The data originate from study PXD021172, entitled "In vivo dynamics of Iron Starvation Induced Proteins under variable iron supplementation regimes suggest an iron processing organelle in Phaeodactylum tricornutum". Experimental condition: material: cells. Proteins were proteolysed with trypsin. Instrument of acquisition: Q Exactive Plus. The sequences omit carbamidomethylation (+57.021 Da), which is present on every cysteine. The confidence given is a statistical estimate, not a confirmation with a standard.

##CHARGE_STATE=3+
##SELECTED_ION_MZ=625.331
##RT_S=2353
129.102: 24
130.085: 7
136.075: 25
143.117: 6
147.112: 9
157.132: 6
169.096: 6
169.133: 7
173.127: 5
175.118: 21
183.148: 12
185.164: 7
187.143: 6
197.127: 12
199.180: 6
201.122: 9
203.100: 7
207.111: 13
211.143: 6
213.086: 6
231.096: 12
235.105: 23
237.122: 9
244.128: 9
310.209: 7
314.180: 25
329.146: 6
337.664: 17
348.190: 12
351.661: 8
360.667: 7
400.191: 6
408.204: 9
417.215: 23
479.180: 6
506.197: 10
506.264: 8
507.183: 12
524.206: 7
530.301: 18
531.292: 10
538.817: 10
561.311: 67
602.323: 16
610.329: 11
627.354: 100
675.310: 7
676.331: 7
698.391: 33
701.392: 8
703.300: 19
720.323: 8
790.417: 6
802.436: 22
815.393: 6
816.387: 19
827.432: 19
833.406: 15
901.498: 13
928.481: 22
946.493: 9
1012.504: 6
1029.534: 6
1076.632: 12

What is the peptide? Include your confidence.
QEEHPVLLTEAPLNQR
P(correct): 99%
Alternatives: none close

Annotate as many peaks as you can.
y5 at 627.35, y6 at 698.39, y5++ at 314.18, y3 at 417.22, y8 at 928.48, y1 at 175.12, b7-NH3 at 816.39, y7 at 827.43, b6-NH3 at 703.30, y4 at 530.30, b7 at 833.41, internal-PL-CO at 183.15, internal-PV at 197.13, b4-NH3 at 507.18, internal-TE at 231.10, y5-NH3 at 610.33, b4-H2O at 506.20, b7-H2O++ at 408.20, b8 at 946.49, b6-H2O++ at 351.66, b6 at 720.32, b4 at 524.21, internal-PVL at 310.21, internal-PV-CO at 169.13, internal-TE-CO at 203.10, b6++ at 360.67, internal-TE-H2O at 213.09, internal-PL at 211.14, y3-NH3 at 400.19, internal-AP at 169.10, b7-H2O at 815.39, b9-H2O at 1029.53

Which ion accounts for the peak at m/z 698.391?
m/z 698.391 is identified as y6, representing the last 6 residues (APLNQR), charge 1+.

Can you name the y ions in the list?
y1, y3, y4, y5, y6, y7 and y8.